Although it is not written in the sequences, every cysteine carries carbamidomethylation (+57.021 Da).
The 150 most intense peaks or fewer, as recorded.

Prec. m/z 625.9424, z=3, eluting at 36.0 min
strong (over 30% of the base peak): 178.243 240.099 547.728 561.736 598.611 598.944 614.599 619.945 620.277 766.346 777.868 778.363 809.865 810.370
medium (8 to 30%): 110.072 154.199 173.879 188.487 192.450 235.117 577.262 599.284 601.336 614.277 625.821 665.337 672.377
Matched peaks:
m/z 665.34: y5
m/z 766.35: y12^2+
m/z 809.87: y13^2+ +S
m/z 240.10: b2-H2O
m/z 561.74: b9-H2O^2+
m/z 619.95: p-H2O^3+
m/z 110.07: imm. H
m/z 620.28: p-H2O^3+ iso1
m/z 810.37: y13^2+ iso1
Match: EQSDEEREHATELM(ox)R
Est. probability: 60%
Runners-up: none
Precursor neutral mass: 1874.805 Da

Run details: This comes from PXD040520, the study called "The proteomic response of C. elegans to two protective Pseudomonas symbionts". Taxonomy: Caenorhabditis elegans. Conditions of this sample: material: whole body; genotype: wild type; treatment: Pseudomonas lurida MYb11; time: 12 h post L4 (young adult); medium: peptone-free medium plates. Proteolytic enzyme: trypsin. Mass spectrometer: Orbitrap Fusion Lumos. Fragmentation method: HCD.